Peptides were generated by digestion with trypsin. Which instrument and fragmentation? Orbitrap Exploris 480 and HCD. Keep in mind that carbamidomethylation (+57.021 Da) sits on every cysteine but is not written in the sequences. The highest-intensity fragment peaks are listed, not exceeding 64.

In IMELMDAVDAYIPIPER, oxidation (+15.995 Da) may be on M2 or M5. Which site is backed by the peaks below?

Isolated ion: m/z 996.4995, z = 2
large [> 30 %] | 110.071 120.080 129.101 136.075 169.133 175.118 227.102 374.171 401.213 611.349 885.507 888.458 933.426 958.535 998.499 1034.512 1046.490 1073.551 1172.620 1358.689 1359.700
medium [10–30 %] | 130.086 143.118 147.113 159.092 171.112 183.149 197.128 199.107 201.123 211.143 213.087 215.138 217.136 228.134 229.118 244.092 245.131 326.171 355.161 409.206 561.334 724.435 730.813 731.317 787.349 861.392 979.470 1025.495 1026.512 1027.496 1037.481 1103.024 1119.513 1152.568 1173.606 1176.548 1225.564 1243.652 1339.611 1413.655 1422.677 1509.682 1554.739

It is on M5, making the peptide IMELM[+15.9949]DAVDAYIPIPER. For b2 at 245.131 and b3 at 374.171, M5 gives a match and placement on M2 gives none.

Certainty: near certain, 99%
Peak labels: immonium Y = 136.075, y1 = 175.118, a2 = 217.136, b2 = 245.131, b3 = 374.171, y3 = 401.213, y5 = 611.349, y6 = 724.435, b6-18 = 731.317, y8 = 958.535, y9 = 1073.551, y10 = 1172.620, y11 = 1243.652, y12 = 1358.689, y12 iso1 = 1359.700